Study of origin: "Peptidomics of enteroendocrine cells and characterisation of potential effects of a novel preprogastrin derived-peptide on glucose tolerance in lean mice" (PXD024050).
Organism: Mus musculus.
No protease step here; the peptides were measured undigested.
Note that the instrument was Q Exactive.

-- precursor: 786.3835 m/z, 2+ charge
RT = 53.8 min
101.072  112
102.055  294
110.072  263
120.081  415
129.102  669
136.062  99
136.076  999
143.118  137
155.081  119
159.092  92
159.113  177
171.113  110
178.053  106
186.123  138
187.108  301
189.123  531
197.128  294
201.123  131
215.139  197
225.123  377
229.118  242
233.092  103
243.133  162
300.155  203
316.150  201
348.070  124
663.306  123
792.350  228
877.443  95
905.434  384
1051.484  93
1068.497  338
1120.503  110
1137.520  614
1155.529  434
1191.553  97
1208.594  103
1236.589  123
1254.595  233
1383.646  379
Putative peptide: GKAENYELYSVELG
Conf.: 0.99
Runners-up: -
Elemental formula: C70H106N16O25
Share of listed intensity explained: 70%
Cleavages seen: 8 of 13
Source protein: Potassium-transporting ATPase alpha chain 1 (Atp4a, Q64436)
Protein positions: 2-15
Organism: Mus musculus
Fragment assignments:
189.123	y2+
186.123	b2+
663.306	b6+
792.350	b7+
905.434	b8+
1068.497	b9+
1155.529	b10+
1254.595	b11+
1383.646	b12+
171.113	y2-H2O+
300.155	y3-H2O+
1137.520	b10-H2O+
1236.589	b11-H2O+
877.443	a8+
159.113	int. SV-CO
187.108	int. SV
201.123	int. VE-CO
215.139	int. EL-CO
225.123	int. EL-H2O
229.118	int. VE
243.133	int. EL
316.150	int. SVE
102.055	imm(E)
136.076	imm(Y)